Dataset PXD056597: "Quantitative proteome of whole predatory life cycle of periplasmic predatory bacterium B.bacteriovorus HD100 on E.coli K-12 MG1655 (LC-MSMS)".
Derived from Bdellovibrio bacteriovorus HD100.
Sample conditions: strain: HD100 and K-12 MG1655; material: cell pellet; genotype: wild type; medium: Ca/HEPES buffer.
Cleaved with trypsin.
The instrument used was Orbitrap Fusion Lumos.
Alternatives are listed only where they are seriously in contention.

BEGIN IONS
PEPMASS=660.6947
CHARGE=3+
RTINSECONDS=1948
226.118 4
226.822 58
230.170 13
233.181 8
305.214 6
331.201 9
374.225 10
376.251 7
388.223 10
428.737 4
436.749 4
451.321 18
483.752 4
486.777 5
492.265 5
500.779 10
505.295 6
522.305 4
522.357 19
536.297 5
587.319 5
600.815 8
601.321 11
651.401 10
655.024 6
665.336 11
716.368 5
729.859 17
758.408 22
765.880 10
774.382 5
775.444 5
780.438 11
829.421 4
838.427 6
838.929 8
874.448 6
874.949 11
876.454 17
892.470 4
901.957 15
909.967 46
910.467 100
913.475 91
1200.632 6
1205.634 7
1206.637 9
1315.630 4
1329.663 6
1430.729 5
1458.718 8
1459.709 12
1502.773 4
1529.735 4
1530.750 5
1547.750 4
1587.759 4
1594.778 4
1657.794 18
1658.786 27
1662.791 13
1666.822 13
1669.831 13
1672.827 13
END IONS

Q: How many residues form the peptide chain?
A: Peptide length = 12 residues.

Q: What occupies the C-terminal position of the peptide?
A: Residue: lysine (K).

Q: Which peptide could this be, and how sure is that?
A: [+304.2071]-AERNPQAEEEAK[+304.2071]
Reliability: confident, 99%
Competing matches: none in contention

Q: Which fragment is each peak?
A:
451.321,y1+ +K[+304.2071]
522.357,y2+ +A
651.401,y3+ +E
780.438,y4+ +E
1205.634,y8+
376.251,b1+ +[+304.2071]-A
505.295,b2+ +E
331.201,b3++ +R
775.444,b4+ +N
388.223,b4++
436.749,b5++ +P
500.779,b6++ +Q
536.297,b7++ +A
1200.632,b8+ +E
600.815,b8++
1329.663,b9+ +E
665.336,b9++
1458.718,b10+ +E
729.859,b10++
1529.735,b11+ +A
892.470,y5-NH3+
758.408,b4-NH3+
492.265,b6-NH3++
655.024,prec-NH3+++
305.214,intact tag
601.321,b8++ 13C
1206.637,y8+ 13C
1530.750,b11+ 13C